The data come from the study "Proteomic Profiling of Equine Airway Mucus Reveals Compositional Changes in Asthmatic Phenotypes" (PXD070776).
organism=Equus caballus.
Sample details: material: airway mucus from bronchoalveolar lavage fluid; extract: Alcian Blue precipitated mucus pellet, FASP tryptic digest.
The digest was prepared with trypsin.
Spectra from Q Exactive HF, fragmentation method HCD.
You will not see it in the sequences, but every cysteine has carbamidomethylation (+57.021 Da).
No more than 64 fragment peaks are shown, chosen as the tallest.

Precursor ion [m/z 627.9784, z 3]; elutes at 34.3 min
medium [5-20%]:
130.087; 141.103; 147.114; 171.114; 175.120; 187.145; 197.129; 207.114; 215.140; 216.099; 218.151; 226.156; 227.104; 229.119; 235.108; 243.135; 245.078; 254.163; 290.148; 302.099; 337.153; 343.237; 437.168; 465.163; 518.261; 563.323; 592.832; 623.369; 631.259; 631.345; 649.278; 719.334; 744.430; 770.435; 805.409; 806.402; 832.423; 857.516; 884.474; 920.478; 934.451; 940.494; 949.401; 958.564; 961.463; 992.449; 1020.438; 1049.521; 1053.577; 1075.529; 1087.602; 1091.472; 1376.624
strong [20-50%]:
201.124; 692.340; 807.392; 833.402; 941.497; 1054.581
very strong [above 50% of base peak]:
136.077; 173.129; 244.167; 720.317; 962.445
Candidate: none found